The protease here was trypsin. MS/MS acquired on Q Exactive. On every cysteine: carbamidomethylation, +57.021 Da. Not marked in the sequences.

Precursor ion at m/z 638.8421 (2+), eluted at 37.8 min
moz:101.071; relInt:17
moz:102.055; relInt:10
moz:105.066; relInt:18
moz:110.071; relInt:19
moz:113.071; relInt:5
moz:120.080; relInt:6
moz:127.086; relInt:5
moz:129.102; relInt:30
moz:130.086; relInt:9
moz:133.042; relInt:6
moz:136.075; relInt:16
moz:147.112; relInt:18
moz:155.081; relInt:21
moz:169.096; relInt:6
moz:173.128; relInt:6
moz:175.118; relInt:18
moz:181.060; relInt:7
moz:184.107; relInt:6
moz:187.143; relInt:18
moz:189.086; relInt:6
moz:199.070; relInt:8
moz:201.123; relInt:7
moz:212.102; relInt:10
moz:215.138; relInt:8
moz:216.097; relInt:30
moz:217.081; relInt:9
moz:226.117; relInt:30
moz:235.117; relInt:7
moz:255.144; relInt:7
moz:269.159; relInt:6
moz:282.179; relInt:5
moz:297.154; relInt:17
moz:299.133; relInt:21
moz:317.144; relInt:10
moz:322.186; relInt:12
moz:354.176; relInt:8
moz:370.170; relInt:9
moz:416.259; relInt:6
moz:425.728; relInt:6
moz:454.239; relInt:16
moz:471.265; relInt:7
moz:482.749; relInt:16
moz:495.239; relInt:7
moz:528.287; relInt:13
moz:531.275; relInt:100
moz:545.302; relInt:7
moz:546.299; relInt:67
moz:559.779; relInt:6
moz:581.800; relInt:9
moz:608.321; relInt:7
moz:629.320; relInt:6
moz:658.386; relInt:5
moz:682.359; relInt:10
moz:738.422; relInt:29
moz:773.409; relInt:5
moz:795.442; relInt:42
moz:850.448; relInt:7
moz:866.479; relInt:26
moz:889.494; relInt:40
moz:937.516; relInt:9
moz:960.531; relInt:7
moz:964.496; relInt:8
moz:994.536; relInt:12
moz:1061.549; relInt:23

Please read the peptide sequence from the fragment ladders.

Neutral precursor mass: 1275.670 Da, from m/z 638.8421 at charge 2+.

The y series goes from the C-terminus, and its starting value is water plus a proton (19.018):
y1 147.112: +128.094 = K
y? 495.239: +348.127 = an unassigned stretch
y? 608.321: +113.082 = L/I
y? 889.494: +281.173 = an unassigned stretch
y? 960.531: +71.037 = A
What is left from the last y ion to MH+: 316.15 = a gap consistent with C(+57.02) + R

Series: b; read from: N-terminus; start: a proton (1.007):
b2 216.097: +215.090 = a gap consistent with N + T, or Q + S
b3 317.144: +101.047 = T

Partial sequence: [215.090 Da]TA[281.173 Da]L[348.127 Da]K. I and L are not distinguished.

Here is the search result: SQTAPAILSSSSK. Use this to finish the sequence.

- SQ: calculated 215.091, observed 215.090
- PAI: calculated 281.174, observed 281.173
- SSSS: calculated 348.128, observed 348.127
Total: 1275.667 Da calculated, 1275.670 Da from the precursor.

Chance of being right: 99%
Explained peaks: 101.071 = immonium Q, 129.102 = y1-H2O, 130.086 = y1-NH3, 147.112 = y1, 199.070 = b2-NH3, 216.097 = b2, 299.133 = b3-H2O, 317.144 = b3, 370.170 = b4-H2O, 495.239 = y5, 608.321 = y6, 889.494 = y9, 960.531 = y10